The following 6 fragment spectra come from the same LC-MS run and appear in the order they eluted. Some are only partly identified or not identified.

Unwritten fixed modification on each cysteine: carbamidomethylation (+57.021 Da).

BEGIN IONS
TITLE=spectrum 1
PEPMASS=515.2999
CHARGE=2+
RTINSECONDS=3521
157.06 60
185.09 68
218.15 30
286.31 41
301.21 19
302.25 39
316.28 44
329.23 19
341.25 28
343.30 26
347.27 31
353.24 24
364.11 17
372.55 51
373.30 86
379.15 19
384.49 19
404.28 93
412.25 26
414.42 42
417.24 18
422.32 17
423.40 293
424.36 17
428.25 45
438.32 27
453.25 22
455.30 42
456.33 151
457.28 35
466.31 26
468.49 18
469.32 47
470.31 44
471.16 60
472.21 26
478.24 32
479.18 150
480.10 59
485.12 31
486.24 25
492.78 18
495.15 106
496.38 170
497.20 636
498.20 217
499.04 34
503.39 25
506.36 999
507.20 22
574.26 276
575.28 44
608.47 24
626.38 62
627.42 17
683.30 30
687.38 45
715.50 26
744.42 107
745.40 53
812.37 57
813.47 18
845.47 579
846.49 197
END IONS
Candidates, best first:
1) AITGLGLGEAK (very high, 99%)
PTMs: none
Chemical formula: C45H80N12O15
Intensity explained: 60%
Order taken from the database: A1-I2, G6-L7, A10-K11
Peak assignments: 506.36: prec-H2O++, 845.47: y9, 423.40: y9++, 574.26: y6, 846.49: y9 M+1, 456.33: b5, 744.42: y8, 495.15: b6-H2O, 404.28: y4, 185.09: b2, 626.38: b7, 157.06: a2, 812.37: b9, 745.40: y8 M+1, 687.38: y7, 428.25: a5, 575.28: y6 M+1, 286.31: b3, 457.28: b5 M+1, 347.27: y3, 218.15: y2, 438.32: b5-H2O, 343.30: b4, 813.47: b9 M+1, 627.42: b7 M+1

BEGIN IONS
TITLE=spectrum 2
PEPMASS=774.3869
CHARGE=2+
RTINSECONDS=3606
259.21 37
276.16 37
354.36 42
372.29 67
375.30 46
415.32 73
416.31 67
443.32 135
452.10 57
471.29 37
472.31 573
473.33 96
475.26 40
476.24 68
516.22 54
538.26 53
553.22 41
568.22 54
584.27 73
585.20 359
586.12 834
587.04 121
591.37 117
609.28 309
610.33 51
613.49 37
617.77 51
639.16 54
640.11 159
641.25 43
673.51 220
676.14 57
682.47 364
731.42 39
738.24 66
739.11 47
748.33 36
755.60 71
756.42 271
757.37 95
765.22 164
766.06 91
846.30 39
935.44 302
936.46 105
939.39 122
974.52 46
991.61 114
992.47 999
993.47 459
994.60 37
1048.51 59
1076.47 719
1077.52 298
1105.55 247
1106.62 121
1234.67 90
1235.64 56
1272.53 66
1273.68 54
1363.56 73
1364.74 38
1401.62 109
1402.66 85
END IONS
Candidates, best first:
1) AIEELGYYHPVEK (very high, 99%)
PTMs: none
Chemical formula: C72H106N16O22
Intensity explained: 67%
Order taken from the database: A1-I2
Peak assignments: 992.47: y8, 1076.47: b9, 472.31: y4, 993.47: y8 M+1, 682.47: y11++, 609.28: y5, 935.44: y7, 1077.52: b9 M+1, 1105.55: y9, 673.51: y11-H2O++, 765.22: prec-H2O++, 443.32: b4, 939.39: b8, 1106.62: y9 M+1, 591.37: y5-H2O, 1401.62: b12, 936.46: y7 M+1, 473.33: y4 M+1, 1234.67: y10, 1402.66: b12 M+1, 415.32: a4, 1363.56: y11, 1272.53: b11, 1048.51: a9, 1235.64: y10 M+1, 1273.68: b11 M+1, 538.26: b5-H2O, 610.33: y5 M+1, 617.77: y10++, 375.30: y3, 974.52: y8-H2O, 553.22: y9++, 1364.74: y11 M+1, 276.16: y2, 748.33: a7

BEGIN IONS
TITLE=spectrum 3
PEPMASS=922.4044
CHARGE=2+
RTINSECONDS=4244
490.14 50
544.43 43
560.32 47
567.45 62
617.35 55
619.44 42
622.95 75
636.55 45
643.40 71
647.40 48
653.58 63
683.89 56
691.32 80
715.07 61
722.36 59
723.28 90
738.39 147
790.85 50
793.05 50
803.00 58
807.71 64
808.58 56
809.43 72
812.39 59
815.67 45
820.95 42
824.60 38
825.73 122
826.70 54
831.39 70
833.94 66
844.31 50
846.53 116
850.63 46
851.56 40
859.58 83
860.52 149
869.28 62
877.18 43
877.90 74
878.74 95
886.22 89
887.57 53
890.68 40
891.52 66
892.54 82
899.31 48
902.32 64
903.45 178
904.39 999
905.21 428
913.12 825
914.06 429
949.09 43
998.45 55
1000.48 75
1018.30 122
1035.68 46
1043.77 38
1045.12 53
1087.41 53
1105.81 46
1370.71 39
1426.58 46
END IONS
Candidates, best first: none found

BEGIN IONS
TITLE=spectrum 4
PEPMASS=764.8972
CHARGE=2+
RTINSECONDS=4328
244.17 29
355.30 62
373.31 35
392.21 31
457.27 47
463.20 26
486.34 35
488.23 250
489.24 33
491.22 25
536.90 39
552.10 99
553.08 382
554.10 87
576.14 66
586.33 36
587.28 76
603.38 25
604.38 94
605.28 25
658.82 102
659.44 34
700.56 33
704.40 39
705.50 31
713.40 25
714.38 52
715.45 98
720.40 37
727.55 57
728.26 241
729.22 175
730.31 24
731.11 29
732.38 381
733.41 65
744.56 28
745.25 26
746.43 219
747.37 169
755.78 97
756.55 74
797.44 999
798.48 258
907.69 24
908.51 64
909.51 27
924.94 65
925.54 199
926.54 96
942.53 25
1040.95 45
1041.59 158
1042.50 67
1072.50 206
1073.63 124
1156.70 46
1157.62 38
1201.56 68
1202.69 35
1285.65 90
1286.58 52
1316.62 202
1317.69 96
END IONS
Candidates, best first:
1) VLDEFQPLVDEPK (very high, 99%)
PTMs: none
Chemical formula: C70H109N15O23
Intensity explained: 67%
Order taken from the database: V1-L2, P7-L8, P12-K13
Peak assignments: 797.44: y7, 732.38: b6, 798.48: y7 M+1, 488.23: y4, 1072.50: y9, 1316.62: y11, 925.54: y8, 1041.59: b9, 1073.63: y9 M+1, 658.82: y11++, 715.45: y12++ or b6-NH3, 755.78: prec-H2O++, 1317.69: y11 M+1, 926.54: y8 M+1, 604.38: b5, 1285.65: b11, 587.28: y5, 1201.56: y10, 1042.50: b9 M+1, 733.41: b6 M+1, 908.51: y8-NH3, 1286.58: b11 M+1, 714.38: b6-H2O, 457.27: b4, 1156.70: b10, 536.90: y9++, 704.40: a6, 1157.62: b10 M+1, 586.33: b5-H2O, 373.31: y3, 1202.69: y10 M+1, 489.24: y4 M+1, 244.17: y2, 909.51: y8-NH3 M+1, 942.53: b8, 605.28: b5 M+1

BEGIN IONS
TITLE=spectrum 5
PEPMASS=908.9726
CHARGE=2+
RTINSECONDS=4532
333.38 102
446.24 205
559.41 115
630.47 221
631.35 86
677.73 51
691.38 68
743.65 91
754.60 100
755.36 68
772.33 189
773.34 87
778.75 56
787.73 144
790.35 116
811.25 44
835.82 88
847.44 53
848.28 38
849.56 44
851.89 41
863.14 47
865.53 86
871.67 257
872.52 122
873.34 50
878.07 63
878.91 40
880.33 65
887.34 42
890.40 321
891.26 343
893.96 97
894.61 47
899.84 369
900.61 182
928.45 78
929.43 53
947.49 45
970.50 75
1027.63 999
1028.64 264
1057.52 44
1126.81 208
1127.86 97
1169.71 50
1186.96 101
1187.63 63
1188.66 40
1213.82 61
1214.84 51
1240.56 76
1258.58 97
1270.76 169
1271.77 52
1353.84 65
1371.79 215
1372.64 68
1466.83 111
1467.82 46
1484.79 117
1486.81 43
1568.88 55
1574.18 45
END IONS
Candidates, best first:
1) NESDTGSVGVQIALITGR (very high, 99%)
PTMs: none
Chemical formula: C75H129N23O29
Intensity explained: 69%
Order taken from the database: T16-R18
Peak assignments: 1027.63: y10, 899.84: prec-H2O++, 1028.64: y10 M+1, 871.67: y8, 630.47: y6, 1371.79: y14, 1126.81: y11, 446.24: b4 or y4, 772.33: b8-H2O, 1270.76: y13, 787.73: y16++, 872.52: y8 M+1, 1484.79: b15, 790.35: b8, 559.41: y5, 1466.83: b15-H2O, 333.38: y3, 1258.58: b13, 1127.86: y11 M+1, 743.65: y7, 631.35: y6 M+1, 928.45: b10-H2O, 1240.56: b13-H2O, 970.50: y9, 1372.64: y14 M+1, 691.38: b7, 1187.63: b12, 1213.82: y12, 1568.88: b16-NH3, 847.44: b9, 1271.77: y13 M+1, 1214.84: y12 M+1, 1169.71: b12-H2O, 1057.52: b11-NH3, 1486.81: y15, 851.89: y17++, 1188.66: b12 M+1

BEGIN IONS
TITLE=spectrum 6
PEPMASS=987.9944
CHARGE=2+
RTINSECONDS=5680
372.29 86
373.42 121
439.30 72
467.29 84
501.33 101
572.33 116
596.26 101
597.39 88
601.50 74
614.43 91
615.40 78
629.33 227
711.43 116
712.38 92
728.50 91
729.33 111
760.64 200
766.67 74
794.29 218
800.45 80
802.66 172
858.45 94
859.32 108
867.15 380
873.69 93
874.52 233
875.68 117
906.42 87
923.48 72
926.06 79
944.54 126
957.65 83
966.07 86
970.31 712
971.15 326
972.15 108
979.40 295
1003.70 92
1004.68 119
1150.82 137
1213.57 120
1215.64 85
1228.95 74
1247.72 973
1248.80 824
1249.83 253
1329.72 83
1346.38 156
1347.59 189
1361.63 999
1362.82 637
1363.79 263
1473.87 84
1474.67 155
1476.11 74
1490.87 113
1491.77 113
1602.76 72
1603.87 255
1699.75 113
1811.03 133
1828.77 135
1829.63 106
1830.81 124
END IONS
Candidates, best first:
1) EIELENPFENMGAQLLK (very high, 99%)
PTMs: none
Chemical formula: C87H139N21O29S
Intensity explained: 62%
Order taken from the database: none
Peak assignments: 1361.63: y12, 1247.72: y11, 1248.80: y11 M+1, 1362.82: y12 M+1, 867.15: y15++, 1603.87: y14, 874.52: y8, 629.33: y6, 760.64: y7, 802.66: y14++, 1474.67: b13, 1150.82: y10, 1828.77: b16, 1811.03: b16-H2O, 944.54: a8, 373.42: y3, 875.68: y8 M+1, 711.43: b6-NH3, 572.33: y5, 1490.87: y13, 1491.77: y13 M+1, 1829.63: b16 M+1, 596.26: b5-H2O, 501.33: y4, 1003.70: y9, 614.43: b5, 728.50: b6, 372.29: b3, 1215.64: b10, 467.29: b4-H2O, 1329.72: b11-NH3, 923.48: y16++, 1602.76: b14

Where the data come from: Gradient profiling of Borrelia burgdorferi lysate on a glycerol gradient to find RNA-binding proteins that co-sediment with small RNAs and nascent mRNAs. Proteins in each gradient fraction of one lysate were identified by label-free LC-MS/MS; candidate proteins were then tested for RNA chaperone activity in vitro. Cell lysate separated on 10-40% glycerol gradient into 20 fractions; filter-aided SDS/urea digestion with trypsin, C18 desalting; nanoAcquity BEH C18 nanoLC, LTQ Orbitrap Velos, top-10 data-dependent CID, label-free. The sample: run type: fraction series; organism: Borreliella burgdorferi; strain: B31-5A4; material: cell lysate; medium: BSK-II medium; extract: glycerol gradient 10-40% fraction; fraction: fraction 10. Digested with trypsin. Mass spectrometer LTQ Orbitrap Velos, fragmentation CID. Fragment tolerance: 0.5 m/z.